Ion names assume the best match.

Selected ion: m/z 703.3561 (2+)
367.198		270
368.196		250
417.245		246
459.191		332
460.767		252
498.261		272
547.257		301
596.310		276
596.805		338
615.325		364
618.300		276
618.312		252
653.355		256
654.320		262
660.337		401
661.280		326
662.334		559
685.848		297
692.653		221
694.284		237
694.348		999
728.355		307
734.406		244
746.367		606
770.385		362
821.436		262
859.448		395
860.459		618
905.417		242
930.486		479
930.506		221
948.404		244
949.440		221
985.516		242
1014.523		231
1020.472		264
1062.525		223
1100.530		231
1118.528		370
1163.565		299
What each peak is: {"618.312": "y5", "746.367": "y6", "859.448": "y7", "930.486": "y8", "547.257": "b5", "660.337": "b6", "728.355": "y6-H2O", "459.191": "b4-NH3", "770.385": "b7-H2O", "694.348": "precursor-H2O 2+"}
Best candidate: QSIM(ox)AIQNEVEK (good, 90%)
Mods: oxidation on M4; Elemental formula: C58H100N16O22S; Precursor mass error: +4.1 ppm; Share of listed intensity explained: 34%; Taxon: Homo sapiens; Observed mass: 1404.698 Da; Order not fixed by the main ion series: Q1-M4, N8-K12
Probable co-eluting peptide: ELTLQAM(ox)ADGVNK/2 at m/z 703.36, with y4 417.245, y9 949.440, y10 1062.525, y11 1163.565

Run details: The sample was prepared from Homo sapiens. Sample details: material: cerebral cortex; clinical group: chronic traumatic encephalopathy; extract: sarkosyl-insoluble fraction. The protease here was trypsin. Which instrument? timsTOF Pro.